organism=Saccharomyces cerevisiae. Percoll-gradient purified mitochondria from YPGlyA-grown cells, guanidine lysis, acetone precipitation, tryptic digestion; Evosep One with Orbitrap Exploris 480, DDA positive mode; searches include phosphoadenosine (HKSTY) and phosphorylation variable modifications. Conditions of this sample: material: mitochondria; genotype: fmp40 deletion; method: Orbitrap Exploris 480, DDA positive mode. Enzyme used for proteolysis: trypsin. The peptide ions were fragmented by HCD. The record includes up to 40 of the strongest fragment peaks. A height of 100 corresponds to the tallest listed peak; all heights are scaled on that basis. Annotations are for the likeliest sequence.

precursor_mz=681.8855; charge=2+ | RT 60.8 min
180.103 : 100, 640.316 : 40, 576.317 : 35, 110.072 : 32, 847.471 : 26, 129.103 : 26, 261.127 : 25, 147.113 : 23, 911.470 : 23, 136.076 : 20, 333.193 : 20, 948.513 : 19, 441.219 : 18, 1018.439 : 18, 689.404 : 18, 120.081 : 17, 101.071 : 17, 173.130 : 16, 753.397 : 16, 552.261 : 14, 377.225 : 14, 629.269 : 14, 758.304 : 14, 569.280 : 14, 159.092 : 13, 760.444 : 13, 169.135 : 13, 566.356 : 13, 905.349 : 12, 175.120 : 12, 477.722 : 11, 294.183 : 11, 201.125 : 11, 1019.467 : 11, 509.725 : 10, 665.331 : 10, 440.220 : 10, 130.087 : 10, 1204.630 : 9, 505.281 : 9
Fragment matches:
147.11 y(1)+
665.33 y(7)+
948.51 y(10)+
201.13 b(2)+
129.10 y(1)-H2O+
130.09 y(1)-NH3+
173.13 a(2)+
Top hit: SLTIGLIPGDGIGK plus a sodium ion in place of a proton (+21.982 Da), site not determined
Confidence: tentative
Could also be: -
Measured neutral mass: 1361.756 Da